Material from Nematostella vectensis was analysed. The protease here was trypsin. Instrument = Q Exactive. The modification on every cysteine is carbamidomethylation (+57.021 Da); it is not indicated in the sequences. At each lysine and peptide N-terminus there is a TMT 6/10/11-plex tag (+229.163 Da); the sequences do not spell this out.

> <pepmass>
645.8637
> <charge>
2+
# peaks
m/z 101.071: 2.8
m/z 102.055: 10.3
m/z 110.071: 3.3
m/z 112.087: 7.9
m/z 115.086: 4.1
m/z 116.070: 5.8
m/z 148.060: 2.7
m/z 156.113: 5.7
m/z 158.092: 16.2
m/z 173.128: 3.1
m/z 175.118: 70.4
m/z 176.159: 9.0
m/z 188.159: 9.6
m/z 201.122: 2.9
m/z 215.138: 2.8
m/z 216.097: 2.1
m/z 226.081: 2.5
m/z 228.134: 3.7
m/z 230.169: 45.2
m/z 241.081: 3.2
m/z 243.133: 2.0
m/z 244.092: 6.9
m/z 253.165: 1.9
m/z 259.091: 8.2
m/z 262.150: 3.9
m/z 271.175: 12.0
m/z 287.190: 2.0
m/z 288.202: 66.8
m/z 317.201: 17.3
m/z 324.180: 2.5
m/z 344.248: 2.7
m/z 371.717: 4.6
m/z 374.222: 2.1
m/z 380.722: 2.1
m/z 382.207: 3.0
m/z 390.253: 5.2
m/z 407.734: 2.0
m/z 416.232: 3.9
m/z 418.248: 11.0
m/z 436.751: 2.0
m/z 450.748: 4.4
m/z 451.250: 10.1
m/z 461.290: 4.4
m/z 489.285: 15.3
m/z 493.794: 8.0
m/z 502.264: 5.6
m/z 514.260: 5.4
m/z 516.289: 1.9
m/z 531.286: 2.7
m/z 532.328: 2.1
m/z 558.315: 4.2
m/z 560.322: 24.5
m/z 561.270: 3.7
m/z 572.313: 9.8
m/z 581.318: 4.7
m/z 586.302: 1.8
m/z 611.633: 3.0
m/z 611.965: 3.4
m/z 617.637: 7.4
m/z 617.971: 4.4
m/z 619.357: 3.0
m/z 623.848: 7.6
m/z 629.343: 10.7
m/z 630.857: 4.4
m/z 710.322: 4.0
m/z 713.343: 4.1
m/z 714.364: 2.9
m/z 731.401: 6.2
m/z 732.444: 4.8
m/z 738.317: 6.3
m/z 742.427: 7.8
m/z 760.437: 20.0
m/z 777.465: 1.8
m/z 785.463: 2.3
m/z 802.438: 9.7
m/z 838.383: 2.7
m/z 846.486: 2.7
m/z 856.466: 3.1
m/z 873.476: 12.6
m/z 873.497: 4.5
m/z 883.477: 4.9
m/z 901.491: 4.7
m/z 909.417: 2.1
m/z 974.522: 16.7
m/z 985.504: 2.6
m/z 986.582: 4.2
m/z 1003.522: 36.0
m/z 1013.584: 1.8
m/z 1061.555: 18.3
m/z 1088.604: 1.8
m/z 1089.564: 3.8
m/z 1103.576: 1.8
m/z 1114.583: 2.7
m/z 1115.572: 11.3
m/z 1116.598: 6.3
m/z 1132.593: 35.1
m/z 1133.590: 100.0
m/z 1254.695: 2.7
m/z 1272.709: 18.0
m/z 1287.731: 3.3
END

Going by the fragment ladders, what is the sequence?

The precursor has m/z 645.8637 and charge 2+, which gives a neutral mass of 1289.713 Da.

The y ladder begins at 19.018 (water plus a proton) and is read from the C-terminus:
y1 175.118: +156.100 = R
y2 288.202: +113.084 = L/I
y4 531.286: +243.084 = a mass that would fit D + Q, or E + N, or G + W
y6 731.401: +200.115 = a mass that would fit L/I + S, or T + V
y7 802.438: +71.037 = A
y8 873.476: +71.038 = A
y9 974.522: +101.046 = T
Spacing between the final y ion and MH+: 316.20 = S with the terminal +229.16

From the N-terminus, the b series, with one proton (1.007) as its origin:
b1 317.201: +316.194 = S with the terminal +229.16
b2 418.248: +101.047 = T
b3 489.285: +71.037 = A
b4 560.322: +71.037 = A
b6 760.437: +200.115 = a mass that would fit L/I + S, or T + V
b8 1003.522: +243.085 = a mass that would fit D + Q, or E + N, or G + W
b9 1116.598: +113.076 = L/I
Step from the final b ion to the whole peptide (MH+ - H2O): 156.11 = R

The steps fix STAA(200.115 Da)(243.085 Da)LR, where a mass stands for residues that they leave open. L = Leu or Ile.

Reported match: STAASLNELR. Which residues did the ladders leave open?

200.115 = SL (calculated 200.116)
243.085 = NE (calculated 243.086)
Calculated mass 1289.714 Da; observed 1289.713 Da.

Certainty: 99%
Fragment assignments: 175.118 y1 | 288.202 y2 | 531.286 y4 | 731.401 y6 | 802.438 y7 | 873.476 y8 | 974.522 y9 | 317.201 b1 | 418.248 b2 | 489.285 b3 | 560.322 b4 | 760.437 b6 | 1003.522 b8 | 1116.598 b9 | 158.092 y1-NH3 | 271.175 y2-NH3 | 514.260 y4-NH3 | 629.343 b5-H2O | 742.427 b6-H2O | 856.466 b7-H2O | 985.504 b8-H2O | 390.253 a2 | 461.290 a3 | 532.328 a4 | 732.444 a6 | 1088.604 a9 | 173.128 int SL-CO | 201.122 int SL | 215.138 int EL-CO | 216.097 int NE-CO | 226.081 int NE-H2O | 228.134 int LN | 243.133 int EL | 244.092 int NE | 102.055 immonium E | 112.087 immonium R-NH3 | 230.169 tag ion